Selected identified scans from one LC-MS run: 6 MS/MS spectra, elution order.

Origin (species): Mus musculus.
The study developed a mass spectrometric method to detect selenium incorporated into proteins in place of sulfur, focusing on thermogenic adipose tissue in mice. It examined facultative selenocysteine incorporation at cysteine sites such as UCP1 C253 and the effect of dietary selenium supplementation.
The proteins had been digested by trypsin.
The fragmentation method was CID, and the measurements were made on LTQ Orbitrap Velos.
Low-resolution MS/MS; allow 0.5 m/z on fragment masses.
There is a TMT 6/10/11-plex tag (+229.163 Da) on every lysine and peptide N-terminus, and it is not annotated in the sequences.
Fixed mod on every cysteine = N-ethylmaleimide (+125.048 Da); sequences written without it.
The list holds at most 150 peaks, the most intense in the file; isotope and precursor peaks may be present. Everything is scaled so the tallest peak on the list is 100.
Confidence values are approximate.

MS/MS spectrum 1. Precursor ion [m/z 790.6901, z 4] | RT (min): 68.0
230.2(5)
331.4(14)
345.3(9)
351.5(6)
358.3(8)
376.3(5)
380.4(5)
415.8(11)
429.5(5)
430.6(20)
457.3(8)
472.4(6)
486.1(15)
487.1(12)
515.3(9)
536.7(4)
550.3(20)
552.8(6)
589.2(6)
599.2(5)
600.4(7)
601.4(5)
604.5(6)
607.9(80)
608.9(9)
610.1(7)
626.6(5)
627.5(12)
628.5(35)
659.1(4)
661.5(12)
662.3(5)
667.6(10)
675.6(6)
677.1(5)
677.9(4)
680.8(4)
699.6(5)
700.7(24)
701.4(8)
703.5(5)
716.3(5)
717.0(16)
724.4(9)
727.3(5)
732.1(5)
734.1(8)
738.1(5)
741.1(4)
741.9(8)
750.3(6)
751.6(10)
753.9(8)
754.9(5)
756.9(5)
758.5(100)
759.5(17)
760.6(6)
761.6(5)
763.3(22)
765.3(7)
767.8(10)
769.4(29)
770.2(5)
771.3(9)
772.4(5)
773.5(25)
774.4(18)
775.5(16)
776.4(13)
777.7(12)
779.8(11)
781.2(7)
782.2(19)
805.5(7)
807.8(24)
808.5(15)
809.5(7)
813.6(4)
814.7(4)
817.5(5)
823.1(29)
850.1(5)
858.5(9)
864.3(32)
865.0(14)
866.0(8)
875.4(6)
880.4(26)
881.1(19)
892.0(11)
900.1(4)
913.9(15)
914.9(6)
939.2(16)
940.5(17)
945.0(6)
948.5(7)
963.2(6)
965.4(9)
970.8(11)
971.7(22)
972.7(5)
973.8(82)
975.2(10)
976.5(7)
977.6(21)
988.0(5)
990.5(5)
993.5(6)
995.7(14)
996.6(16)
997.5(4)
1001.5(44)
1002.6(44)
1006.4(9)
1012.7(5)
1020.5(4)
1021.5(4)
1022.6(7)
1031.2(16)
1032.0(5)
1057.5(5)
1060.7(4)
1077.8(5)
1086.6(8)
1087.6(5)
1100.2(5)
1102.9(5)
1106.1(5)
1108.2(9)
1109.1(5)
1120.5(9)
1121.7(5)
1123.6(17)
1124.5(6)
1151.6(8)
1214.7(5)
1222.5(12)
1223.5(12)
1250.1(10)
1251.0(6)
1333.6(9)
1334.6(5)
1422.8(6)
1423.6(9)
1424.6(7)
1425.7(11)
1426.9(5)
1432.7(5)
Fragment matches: 661.5 [y3+], 331.4 [y3++], 875.4 [y5+], 1006.4 [y6+], 1120.5 [y7+], 1333.6 [y9+], 667.6 [y9++], 1432.7 [y10+], 717.0 [y10++], 773.5 [y11++], 823.1 [y12++], 880.4 [y13++], 973.8 [y15++], 1031.2 [y16++], 345.3 [b1+], 858.5 [b4+], 971.7 [b5+], 550.3 [b6++], 1214.7 [b7+], 607.9 [b7++], 758.5 [b10++], 807.8 [b11++], 864.3 [b12++], 913.9 [b13++], 1250.1 [b19++], 662.3 [y3+ iso1], 972.7 [b5+ iso1], 1121.7 [y7+ iso1], 1334.6 [y9+ iso1]
Peptide call: DKGVLQDGEDVLVNVNMVDKER
Confidence: high, 99%
Elemental formula: C127[13C]12H234N33[15N]3O44S
Intensity explained: 36%
Protein: U4/U6.U5 tri-snRNP-associated protein 1 (Sart1, Q9Z315)
Organism: Mus musculus
Order not shown by the fragments: K2-V4, G8-E9, N14-V15, V18-D19, K20-R22

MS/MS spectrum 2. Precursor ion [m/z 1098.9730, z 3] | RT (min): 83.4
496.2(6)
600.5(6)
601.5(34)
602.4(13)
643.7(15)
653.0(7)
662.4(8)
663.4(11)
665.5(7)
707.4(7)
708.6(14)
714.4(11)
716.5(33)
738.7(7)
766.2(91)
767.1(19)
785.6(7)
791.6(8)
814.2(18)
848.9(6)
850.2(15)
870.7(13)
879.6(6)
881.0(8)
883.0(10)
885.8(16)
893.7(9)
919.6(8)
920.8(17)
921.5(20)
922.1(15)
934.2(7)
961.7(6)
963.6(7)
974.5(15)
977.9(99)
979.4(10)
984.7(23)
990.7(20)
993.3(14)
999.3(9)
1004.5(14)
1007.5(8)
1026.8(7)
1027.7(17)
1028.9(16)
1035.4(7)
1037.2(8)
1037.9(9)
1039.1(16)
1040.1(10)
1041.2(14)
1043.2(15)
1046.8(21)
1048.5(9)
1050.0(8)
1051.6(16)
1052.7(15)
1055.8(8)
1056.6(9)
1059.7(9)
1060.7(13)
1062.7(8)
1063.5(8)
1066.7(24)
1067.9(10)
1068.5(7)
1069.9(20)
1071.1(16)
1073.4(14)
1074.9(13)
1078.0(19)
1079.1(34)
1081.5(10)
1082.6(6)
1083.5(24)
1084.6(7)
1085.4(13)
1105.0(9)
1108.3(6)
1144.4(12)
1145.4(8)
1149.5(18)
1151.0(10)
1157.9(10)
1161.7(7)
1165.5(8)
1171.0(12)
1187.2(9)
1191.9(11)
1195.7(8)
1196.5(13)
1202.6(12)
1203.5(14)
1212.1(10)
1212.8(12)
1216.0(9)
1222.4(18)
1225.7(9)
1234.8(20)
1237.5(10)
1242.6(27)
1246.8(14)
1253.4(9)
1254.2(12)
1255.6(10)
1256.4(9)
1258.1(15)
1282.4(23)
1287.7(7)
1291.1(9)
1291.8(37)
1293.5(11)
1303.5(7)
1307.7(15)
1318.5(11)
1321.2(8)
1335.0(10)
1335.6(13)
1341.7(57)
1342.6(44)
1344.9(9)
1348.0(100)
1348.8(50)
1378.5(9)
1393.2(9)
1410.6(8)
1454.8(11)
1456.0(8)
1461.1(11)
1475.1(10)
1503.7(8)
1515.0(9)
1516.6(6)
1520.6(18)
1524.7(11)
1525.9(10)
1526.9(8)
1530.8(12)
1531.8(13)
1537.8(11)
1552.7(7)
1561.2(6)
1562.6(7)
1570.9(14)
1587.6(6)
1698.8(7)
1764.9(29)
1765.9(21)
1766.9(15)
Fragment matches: 601.5 [y3+], 714.4 [y4+], 785.6 [y5+], 1341.7 [y11+], 1454.8 [y12+], 1764.9 [y16+], 883.0 [y16++], 1202.6 [b10+], 1303.5 [b11+], 716.5 [b12++], 1530.8 [b13+], 766.2 [b13++], 1698.8 [b15+], 850.2 [b15++], 977.9 [b18++], 1105.0 [b21++], 1161.7 [b22++], 1212.1 [b23++], 1255.6 [b24++], 1291.1 [b25++], 1348.0 [b26++], 1068.5 [y8-H2O+], 1060.7 [b8+ or b20-H2O++], 602.4 [y3+ iso1], 1342.6 [y11+ iso1], 1531.8 [b13+ iso1], 1765.9 [y16+ iso1]
Peptide call: VQAQPHVAAATQVPAAALPSALTSALPQK
Confidence: high, 99%
Elemental formula: C142[13C]8H250N38[15N]2O42
Intensity explained: 31%
Protein: Myocardin-related transcription factor B (Mrtfb, P59759)
Organism: Mus musculus
Order not shown by the fragments: V1-A10, P14-A15, P19-A21, P27-K29

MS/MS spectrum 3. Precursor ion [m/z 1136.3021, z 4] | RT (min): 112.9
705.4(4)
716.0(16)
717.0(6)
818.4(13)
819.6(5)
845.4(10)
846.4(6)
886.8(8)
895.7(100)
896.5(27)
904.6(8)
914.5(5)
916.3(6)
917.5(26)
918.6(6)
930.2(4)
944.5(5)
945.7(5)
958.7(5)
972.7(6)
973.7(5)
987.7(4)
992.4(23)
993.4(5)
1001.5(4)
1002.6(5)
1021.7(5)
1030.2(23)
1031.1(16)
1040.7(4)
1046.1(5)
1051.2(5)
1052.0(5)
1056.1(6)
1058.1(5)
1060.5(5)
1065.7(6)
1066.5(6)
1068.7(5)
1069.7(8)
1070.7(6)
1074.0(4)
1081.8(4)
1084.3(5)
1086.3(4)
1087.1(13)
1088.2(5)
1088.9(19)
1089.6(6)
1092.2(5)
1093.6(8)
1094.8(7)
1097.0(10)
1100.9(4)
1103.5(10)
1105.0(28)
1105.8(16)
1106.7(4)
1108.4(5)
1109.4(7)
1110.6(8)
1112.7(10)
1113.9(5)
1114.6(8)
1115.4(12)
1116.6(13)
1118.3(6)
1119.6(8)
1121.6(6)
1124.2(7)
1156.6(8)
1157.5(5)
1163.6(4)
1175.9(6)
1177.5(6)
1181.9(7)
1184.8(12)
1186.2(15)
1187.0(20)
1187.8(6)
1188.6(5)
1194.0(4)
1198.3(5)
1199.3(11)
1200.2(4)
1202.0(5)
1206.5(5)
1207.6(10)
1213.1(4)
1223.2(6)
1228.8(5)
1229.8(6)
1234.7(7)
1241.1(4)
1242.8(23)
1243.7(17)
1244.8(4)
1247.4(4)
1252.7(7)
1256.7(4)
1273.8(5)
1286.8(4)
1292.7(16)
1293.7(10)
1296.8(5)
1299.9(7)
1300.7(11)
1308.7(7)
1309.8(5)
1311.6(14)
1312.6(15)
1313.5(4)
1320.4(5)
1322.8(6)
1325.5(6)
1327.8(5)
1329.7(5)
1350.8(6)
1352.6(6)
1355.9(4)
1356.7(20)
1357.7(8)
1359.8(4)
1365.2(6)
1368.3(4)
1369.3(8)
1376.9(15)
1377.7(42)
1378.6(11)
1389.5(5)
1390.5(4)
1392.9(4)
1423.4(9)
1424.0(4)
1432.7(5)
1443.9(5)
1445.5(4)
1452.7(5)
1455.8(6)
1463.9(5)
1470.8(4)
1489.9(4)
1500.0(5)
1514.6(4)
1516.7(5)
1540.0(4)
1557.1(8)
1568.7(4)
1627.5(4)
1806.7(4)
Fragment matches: 1229.8 [y11+], 716.0 [y13++], 895.7 [y16++], 1030.2 [y19++], 1207.6 [y22++], 845.4 [b7+], 992.4 [b8+], 1089.6 [b9+], 1242.8 [b19++], 1356.7 [b34+++], 1423.4 [b36+++], 1186.2 [b18++ or b29+++], 846.4 [b7+ iso1], 993.4 [b8+ iso1]
Peptide call: SNTGGQAFPQCVFDHWQILPGDPFDNSSRPSQVVAETR
Confidence: fairly high, 90%
Elemental formula: C197[13C]4H298N55[15N]O63S
Intensity explained: 21%
Protein: Elongation factor 2 (Eef2, P58252)
Organism: Mus musculus
Order not shown by the fragments: S1-A7, Q10-W16, Q17-L19, P20-D22, P23-D25, N26-S27, S28-V34, A35-E36, T37-R38

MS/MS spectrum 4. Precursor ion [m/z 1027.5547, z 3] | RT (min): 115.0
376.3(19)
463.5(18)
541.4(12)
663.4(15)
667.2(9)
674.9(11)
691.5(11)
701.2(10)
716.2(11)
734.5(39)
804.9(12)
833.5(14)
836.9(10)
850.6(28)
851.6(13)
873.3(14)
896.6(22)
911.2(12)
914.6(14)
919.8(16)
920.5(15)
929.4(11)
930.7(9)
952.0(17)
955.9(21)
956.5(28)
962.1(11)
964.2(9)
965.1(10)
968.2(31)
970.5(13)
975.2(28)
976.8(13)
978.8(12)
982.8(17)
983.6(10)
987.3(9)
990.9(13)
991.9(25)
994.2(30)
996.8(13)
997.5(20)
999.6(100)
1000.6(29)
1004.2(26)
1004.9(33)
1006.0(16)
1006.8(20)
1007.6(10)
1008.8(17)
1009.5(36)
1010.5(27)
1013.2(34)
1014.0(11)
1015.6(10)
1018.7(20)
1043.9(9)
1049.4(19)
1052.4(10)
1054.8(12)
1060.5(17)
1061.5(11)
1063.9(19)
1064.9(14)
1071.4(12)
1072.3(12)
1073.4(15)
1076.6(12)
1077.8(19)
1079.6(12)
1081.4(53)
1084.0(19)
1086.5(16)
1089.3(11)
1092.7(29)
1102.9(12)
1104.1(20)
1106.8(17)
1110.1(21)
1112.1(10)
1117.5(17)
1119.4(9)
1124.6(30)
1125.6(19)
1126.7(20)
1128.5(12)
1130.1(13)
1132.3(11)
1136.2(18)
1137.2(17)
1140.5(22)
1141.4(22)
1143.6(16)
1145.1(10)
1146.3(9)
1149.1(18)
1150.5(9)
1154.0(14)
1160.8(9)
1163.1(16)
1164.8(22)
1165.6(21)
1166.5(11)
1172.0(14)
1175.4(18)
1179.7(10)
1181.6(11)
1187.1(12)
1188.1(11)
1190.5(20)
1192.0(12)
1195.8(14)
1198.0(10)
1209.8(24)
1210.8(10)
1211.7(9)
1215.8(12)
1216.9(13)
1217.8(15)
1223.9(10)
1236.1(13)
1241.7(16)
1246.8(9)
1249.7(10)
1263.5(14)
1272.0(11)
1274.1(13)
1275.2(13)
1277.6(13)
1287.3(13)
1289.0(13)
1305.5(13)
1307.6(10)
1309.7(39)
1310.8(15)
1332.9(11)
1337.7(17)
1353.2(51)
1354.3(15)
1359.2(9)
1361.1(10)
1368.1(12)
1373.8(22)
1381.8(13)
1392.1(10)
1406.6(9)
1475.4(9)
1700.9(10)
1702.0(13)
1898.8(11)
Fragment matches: 376.3 [y1+], 463.5 [y2+], 663.4 [y4+], 734.5 [y5+], 833.5 [y6+], 920.5 [y7+], 1381.8 [y11+], 691.5 [y11++], 804.9 [y13++], 541.4 [b3+], 850.6 [b12++], 999.6 [b15++], 1081.4 [b16++], 1124.6 [b17++], 1209.8 [b19++], 1274.1 [b20++], 1353.2 [b22++], 1309.7 [b9+ or b21++]
Peptide call: VVLPCSVQEYQVGQLYSVAEASK
Confidence: fairly high, 90%
Elemental formula: C133[13C]8H224N30[15N]2O42S
Intensity explained: 20%
Protein: Phosphatidylinositol transfer protein beta isoform (Pitpnb, P53811)
Organism: Mus musculus
Order not shown by the fragments: V1-L3, P4-Y10, Q11-V12, G13-L15

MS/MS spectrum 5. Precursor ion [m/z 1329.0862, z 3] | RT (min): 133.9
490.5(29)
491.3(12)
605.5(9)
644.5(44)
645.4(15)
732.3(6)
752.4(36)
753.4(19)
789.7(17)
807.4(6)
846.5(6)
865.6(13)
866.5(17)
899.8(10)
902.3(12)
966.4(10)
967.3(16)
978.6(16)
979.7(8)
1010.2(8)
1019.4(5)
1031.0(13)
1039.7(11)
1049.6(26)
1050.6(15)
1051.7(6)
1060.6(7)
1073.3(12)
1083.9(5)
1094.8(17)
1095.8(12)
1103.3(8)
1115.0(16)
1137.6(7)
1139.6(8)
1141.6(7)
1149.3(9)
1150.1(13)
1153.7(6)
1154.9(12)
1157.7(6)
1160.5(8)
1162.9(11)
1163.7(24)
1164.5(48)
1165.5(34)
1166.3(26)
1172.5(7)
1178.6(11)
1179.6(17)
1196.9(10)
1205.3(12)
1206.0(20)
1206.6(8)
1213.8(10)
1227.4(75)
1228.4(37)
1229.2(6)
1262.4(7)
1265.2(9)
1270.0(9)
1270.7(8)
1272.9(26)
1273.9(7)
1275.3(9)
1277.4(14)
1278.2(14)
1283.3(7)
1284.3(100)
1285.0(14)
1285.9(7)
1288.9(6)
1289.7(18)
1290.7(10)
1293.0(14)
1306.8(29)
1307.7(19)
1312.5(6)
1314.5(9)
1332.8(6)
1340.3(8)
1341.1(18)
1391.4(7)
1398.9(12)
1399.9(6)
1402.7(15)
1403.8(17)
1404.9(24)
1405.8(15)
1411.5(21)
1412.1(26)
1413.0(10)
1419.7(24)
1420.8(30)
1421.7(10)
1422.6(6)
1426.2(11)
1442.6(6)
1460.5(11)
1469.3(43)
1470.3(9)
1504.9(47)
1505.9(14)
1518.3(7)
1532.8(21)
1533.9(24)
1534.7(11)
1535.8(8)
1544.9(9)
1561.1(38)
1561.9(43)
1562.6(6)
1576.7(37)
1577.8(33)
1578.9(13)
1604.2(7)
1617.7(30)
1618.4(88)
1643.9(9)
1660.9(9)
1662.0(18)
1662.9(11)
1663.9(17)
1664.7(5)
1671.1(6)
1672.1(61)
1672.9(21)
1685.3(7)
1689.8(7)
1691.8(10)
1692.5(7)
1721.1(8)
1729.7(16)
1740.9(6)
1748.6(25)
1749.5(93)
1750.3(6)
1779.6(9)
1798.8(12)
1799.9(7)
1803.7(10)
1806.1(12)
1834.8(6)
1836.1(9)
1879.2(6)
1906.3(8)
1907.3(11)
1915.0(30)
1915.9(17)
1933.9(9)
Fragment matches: 490.5 [y2+], 605.5 [y3+], 752.4 [y4+], 865.6 [y5+], 978.6 [y6+], 1049.6 [y7+], 1178.6 [y8+], 1306.8 [y9+], 1419.7 [y10+], 1532.8 [y11+], 1660.9 [y12+], 1205.3 [y18++], 1411.5 [y22++], 644.5 [b4+], 807.4 [b5+], 1164.5 [b6+], 1576.7 [b10+], 902.3 [b12++], 1031.0 [b14++], 1094.8 [b15++], 1227.4 [b17++], 1340.3 [b19++], 1469.3 [b21++], 1561.1 [b23++], 1617.7 [b24++], 1748.6 [b26++], 1643.9 [y12-NH3+], 491.3 [y2+ iso1], 645.4 [b4+ iso1], 753.4 [y4+ iso1], 979.7 [y6+ iso1], 1050.6 [y7+ iso1], 1165.5 [b6+ iso1], 1307.7 [y9+ iso1], 1533.9 [y11+ iso1], 1577.8 [b10+ iso1]
Peptide call: SIVDYKPSLDLLEQQHQLIQEALIFDNK
Confidence: high, 99%
Elemental formula: C173[13C]12H297N40[15N]3O53
Intensity explained: 34%
Protein: Alpha-actinin-4 (Actn4, P57780)
Organism: Mus musculus
Order not shown by the fragments: S1-D4, P7-D10, E13-Q14, N27-K28

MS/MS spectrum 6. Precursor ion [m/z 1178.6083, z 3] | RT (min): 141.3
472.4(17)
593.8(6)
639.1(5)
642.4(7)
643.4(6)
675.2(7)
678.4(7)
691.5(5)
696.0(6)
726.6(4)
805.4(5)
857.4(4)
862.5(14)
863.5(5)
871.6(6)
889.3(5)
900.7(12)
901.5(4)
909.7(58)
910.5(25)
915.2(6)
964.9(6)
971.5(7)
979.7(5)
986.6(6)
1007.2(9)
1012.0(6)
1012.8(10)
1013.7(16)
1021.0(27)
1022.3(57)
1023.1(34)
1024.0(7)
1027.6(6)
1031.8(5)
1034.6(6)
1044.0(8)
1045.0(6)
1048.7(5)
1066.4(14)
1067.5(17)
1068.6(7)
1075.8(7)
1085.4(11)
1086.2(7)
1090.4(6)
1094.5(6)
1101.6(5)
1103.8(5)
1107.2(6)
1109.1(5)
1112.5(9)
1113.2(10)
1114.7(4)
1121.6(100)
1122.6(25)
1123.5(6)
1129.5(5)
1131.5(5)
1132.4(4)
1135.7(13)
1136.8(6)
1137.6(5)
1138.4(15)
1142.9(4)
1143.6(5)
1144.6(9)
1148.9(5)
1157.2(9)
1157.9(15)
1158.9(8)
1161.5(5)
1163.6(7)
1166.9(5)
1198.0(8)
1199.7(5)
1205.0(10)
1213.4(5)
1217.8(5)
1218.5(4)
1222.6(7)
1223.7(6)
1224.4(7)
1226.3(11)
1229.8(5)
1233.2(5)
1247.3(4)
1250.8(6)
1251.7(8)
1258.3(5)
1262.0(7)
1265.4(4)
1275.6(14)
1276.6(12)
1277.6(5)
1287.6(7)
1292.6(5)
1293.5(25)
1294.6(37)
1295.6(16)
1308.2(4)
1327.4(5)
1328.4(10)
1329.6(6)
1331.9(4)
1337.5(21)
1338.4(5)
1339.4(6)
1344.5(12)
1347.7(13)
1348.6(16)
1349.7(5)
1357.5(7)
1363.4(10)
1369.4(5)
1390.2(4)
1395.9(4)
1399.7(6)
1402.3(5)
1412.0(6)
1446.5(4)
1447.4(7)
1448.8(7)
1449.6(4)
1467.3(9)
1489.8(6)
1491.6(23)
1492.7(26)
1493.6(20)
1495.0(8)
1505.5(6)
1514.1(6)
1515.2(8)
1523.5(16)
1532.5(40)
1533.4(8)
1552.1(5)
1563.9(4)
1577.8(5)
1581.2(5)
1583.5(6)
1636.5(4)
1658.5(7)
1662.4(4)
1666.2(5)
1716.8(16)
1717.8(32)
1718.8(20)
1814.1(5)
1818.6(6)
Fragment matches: 642.4 [y6+], 805.4 [y7+], 862.5 [y8+], 1066.4 [y10+], 1347.7 [y13+], 1448.8 [y14+], 909.7 [y19++], 1022.3 [y21++], 871.6 [b5+], 1121.6 [b7+], 1222.6 [b8+], 1293.5 [b9+], 1491.6 [b11+], 1716.8 [b13+], 900.7 [y19-H2O++], 1275.6 [b9-H2O+], 472.4 [y4+ or b2-H2O+], 863.5 [y8+ iso1], 1122.6 [b7+ iso1], 1223.7 [b8+ iso1], 1276.6 [b9-H2O+ iso1], 1449.6 [y14+ iso1], 1492.7 [b11+ iso1]
Peptide call: LFSYMYSTAPTPQPGTGGTPLAGFGYGLPISR
Confidence: fairly high, 90%
Elemental formula: C161[13C]4H246N37[15N]O46S
Intensity explained: 31%
Protein: [Pyruvate dehydrogenase (acetyl-transferring)] kinase isozyme 2, mitochondrial (Pdk2, Q9JK42)
Organism: Mus musculus
Order not shown by the fragments: L1-M5, Y6-S7, P10-T11, P12-Q13, P14-G18, P20-A22, G23-F24, G27-R32